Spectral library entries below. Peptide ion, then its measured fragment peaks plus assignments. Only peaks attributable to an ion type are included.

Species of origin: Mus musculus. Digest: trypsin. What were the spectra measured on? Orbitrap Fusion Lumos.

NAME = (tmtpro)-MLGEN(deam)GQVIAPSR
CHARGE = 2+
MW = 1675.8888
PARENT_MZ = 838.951
# Ion m/z, RelativeIntensity, ion
158.0920, 73, y1-NH3
175.1184, 395, y1
245.1240, 70, y2-NH3
285.1552, 138, internal GQV
301.1134, 113, internal N(deam)GQ
305.2139, 536, cleaved tag
342.1766, 400, y3-NH3
359.2031, 244, y3
400.1824, 58, internal N(deam)GQV
408.2593, 157, a1
413.2135, 127, y4-NH3
430.2399, 143, y4
436.2544, 332, b1
543.3233, 87, y5
549.3390, 177, b2
642.3925, 57, y6
735.4020, 229, b4
770.4500, 56, y7
827.4723, 999, y8
850.4277, 159, b5
942.4984, 150, y9
1035.5083, 185, b7
Probability correct: 0.99

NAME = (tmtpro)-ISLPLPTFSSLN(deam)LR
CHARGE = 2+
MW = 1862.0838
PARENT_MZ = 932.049
# Ion m/z, RelativeIntensity, ion
120.0804, 105, imm. F
158.0920, 40, y1-NH3
175.1185, 180, y1
181.0966, 23, internal PT-H2O
183.1486, 42, internal LP-CO
199.1071, 23, internal PT
201.1228, 22, internal SL
211.1434, 49, internal LP
229.1176, 19, internal LN(deam)
271.1757, 74, y2-NH3
288.2022, 999, y2
298.1727, 22, internal SLP
305.2137, 137, cleaved tag
386.2020, 27, y3-NH3
390.3025, 112, a1
403.2288, 75, y3
418.2974, 203, b1
433.2061, 22, internal PTFS
487.3187, 38, b2-H2O
505.3290, 157, b2
590.4177, 52, a3
600.4019, 50, b3-H2O
618.4125, 127, b3
715.4631, 27, b4
800.5526, 27, a5
828.5479, 80, b5
1035.5421, 46, y9
1245.6763, 93, y11
1445.7886, 53, y13
Probability correct: 0.99

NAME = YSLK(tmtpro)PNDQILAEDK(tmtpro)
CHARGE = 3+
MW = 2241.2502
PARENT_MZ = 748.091
# Ion m/z, RelativeIntensity, ion
136.0752, 301, imm. Y
223.1071, 97, a2
233.0917, 60, b2-H2O
251.1017, 95, b2
305.2135, 999, cleaved tag
327.1289, 623, internal PND
346.1755, 54, b3-H2O
358.1346, 82, internal NDQ
451.3187, 618, y1
455.1873, 435, internal PNDQ
566.3452, 323, y2
568.2719, 107, internal PNDQI
615.4130, 51, internal SLK(tmtpro)-H2O
633.4238, 322, internal SLK(tmtpro)
677.3743, 37, y3-H2O
695.3878, 319, y3
759.4299, 48, internal K(tmtpro)PND
766.4247, 532, y4
768.4915, 237, a4
796.4866, 611, b4
879.5079, 406, y5
992.5916, 69, y6
1122.6083, 46, b7
Probability correct: 0.99

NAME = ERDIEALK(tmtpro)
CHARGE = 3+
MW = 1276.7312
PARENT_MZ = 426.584
# Ion m/z, RelativeIntensity, ion
268.1397, 17, b2-H2O
269.1237, 44, b2-NH3
286.1503, 32, b2
305.2137, 224, cleaved tag
383.1665, 54, b3-H2O
384.1504, 42, b3-NH3
401.1772, 239, b3
451.3191, 999, y1
486.2661, 61, a4
496.2499, 31, b4-H2O
514.2609, 137, b4
564.4030, 86, y2
615.3082, 215, a5
625.2931, 36, b5-H2O
635.4395, 17, y3
643.3033, 512, b5
686.3450, 195, a6
714.3403, 173, b6
Probability correct: 0.99

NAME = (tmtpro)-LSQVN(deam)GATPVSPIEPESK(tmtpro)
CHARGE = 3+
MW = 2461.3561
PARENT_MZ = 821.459
# Ion m/z, RelativeIntensity, ion
169.1330, 172, internal PV-CO
183.1485, 245, internal PI-CO
185.0916, 82, internal SP
197.1281, 172, internal PV
211.1439, 150, internal PI
284.1598, 114, internal PVS
305.2140, 240, cleaved tag
340.1848, 109, internal PIE
418.2976, 275, b1
451.3187, 397, y1
505.3282, 127, b2
538.3508, 455, y2
633.3879, 366, b3
732.4548, 306, b4
764.4449, 999, y4
847.4819, 215, b5
875.4759, 101, y5-H2O
893.4870, 98, y5
904.5020, 233, b6
947.5464, 97, a7
975.5408, 370, b7
1058.5779, 285, b8-H2O
1076.5863, 231, b8
Probability correct: 0.99